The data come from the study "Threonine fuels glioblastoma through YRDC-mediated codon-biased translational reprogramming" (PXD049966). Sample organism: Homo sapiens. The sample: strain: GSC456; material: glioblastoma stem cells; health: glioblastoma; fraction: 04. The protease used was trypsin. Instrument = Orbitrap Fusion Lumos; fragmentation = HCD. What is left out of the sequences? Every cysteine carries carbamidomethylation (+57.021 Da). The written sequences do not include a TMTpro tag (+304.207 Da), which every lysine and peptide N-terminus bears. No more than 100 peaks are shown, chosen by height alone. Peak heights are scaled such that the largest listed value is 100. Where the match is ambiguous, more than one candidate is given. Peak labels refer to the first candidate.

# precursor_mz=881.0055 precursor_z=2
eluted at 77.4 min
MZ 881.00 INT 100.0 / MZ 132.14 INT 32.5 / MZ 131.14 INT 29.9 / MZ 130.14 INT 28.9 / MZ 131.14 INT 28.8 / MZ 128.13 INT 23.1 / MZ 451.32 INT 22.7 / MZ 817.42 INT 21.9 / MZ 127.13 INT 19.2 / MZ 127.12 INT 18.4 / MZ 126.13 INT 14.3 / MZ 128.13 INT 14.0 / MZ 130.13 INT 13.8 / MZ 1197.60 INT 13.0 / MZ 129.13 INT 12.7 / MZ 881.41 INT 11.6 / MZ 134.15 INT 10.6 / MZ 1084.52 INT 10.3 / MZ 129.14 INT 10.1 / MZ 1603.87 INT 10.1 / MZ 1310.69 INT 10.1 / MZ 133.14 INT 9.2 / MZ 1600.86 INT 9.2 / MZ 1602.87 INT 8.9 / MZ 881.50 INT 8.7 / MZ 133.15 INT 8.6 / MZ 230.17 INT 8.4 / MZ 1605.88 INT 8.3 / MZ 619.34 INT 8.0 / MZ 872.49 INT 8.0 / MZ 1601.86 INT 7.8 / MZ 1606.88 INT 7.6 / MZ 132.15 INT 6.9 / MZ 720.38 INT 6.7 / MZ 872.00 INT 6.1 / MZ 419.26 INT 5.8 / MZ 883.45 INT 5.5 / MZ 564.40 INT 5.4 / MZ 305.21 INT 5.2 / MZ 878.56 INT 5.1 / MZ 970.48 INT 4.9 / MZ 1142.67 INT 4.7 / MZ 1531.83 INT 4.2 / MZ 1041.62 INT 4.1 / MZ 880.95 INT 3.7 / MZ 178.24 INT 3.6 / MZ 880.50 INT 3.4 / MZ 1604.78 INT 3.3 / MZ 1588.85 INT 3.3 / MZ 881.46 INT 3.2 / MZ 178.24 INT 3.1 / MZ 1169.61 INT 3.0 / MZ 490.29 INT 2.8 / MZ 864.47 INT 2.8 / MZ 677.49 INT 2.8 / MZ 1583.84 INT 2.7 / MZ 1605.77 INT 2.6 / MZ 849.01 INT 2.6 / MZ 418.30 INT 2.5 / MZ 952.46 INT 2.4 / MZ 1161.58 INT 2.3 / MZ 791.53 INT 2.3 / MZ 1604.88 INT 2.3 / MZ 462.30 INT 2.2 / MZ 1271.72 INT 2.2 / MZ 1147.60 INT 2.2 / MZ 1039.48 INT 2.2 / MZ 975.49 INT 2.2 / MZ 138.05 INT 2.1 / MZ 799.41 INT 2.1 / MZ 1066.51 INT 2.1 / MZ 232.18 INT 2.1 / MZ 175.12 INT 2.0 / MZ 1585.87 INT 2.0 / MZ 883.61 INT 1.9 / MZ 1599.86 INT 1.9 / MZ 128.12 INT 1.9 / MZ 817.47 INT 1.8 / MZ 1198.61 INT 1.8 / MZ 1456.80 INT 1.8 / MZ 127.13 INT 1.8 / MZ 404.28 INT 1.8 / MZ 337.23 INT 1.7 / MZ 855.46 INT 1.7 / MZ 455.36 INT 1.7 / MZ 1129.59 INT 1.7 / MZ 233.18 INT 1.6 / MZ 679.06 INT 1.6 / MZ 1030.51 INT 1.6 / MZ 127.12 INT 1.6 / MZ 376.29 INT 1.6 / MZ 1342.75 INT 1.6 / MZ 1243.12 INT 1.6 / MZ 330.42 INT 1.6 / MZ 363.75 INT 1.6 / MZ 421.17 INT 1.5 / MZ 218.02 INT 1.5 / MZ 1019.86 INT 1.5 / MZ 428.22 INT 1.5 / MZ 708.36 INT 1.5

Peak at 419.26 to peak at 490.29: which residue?
The observed gap, 71.03, agrees with the residue mass of alanine (A), 71.04.

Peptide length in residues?
Residue count: 10.

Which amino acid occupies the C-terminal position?
K (lysine).

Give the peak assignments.
126.13 reporter, 127.12 reporter, 127.12 reporter, 127.13 reporter, 127.13 reporter, 128.12 reporter, 128.13 reporter, 128.13 reporter, 129.13 reporter, 129.14 reporter, 130.13 reporter, 130.14 reporter, 131.14 reporter, 131.14 reporter, 132.14 reporter, 132.15 reporter, 133.14 reporter, 133.15 reporter, 134.15 reporter, 305.21 intact tag, 419.26 b1, 451.32 y1, 462.30 a2, 490.29 b2, 564.40 y2, 619.34 b3, 677.49 y3, 720.38 b4, 791.53 y4, 872.00 p-18^2, 872.49 p-17^2, 878.56 y5, 881.00 p^2, 881.50 p^2 13C, 883.45 b5, 952.46 b6-18, 970.48 b6, 1041.62 y6, 1066.51 b7-18, 1084.52 b7, 1142.67 y7, 1169.61 a8, 1197.60 b8, 1198.61 b8 13C, 1271.72 y8, 1310.69 b9, 1342.75 y9

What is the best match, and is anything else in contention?
1. NAETYSNLIK, 99%

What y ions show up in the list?
y1, y2, y3, y4, y5, y6, y7, y8 and y9.

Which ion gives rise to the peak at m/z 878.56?
The m/z 878.56 peak is y5, meaning the last 5 residues (SNLIK), charge 1+.

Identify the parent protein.
Leucine-rich PPR motif-containing protein, mitochondrial (LRPPRC, P42704), residues 1066 to 1075.

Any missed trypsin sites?
Missed cleavages: none.